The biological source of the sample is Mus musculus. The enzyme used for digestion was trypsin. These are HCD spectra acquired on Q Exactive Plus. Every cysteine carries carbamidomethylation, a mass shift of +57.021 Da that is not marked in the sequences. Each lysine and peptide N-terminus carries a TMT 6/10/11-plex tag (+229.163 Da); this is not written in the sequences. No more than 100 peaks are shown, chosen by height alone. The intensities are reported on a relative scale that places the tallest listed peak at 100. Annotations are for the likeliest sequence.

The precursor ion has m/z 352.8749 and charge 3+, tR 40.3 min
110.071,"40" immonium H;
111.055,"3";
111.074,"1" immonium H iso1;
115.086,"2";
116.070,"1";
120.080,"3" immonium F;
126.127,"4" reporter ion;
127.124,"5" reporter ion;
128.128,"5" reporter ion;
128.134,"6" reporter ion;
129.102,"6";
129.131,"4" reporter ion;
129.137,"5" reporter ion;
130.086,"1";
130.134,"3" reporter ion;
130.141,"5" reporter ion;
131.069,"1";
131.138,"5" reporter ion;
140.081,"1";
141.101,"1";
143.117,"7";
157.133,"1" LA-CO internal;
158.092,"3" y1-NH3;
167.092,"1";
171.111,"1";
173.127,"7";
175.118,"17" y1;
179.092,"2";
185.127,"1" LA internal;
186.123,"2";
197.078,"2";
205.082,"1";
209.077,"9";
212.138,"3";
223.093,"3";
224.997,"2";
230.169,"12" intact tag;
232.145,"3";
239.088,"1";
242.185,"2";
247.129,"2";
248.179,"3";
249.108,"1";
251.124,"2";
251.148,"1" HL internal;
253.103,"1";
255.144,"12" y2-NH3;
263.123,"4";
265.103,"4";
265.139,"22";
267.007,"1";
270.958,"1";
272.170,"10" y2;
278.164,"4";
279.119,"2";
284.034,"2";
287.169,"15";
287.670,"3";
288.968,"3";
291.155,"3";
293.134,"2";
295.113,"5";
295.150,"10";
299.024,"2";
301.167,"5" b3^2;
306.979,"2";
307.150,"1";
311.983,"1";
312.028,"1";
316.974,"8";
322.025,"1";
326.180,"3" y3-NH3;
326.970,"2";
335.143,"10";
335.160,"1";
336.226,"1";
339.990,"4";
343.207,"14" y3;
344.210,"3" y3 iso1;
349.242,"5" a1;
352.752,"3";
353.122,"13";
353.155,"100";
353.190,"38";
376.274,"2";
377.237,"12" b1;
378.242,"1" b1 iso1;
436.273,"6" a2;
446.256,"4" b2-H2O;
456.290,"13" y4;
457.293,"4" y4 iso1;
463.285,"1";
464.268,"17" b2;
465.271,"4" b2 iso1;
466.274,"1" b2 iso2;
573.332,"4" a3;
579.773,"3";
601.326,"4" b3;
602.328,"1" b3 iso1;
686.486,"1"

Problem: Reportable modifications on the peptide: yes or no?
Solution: No, nothing to report.

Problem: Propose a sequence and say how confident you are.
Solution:
* FSHLAPR (high, 99%)

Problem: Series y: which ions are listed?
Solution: y1, y2, y3 and y4.

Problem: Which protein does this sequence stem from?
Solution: Histone acetyltransferase KAT2A (Kat2a, Q9JHD2), residues 238 to 244.

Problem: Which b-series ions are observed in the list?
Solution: b1, b2 and b3.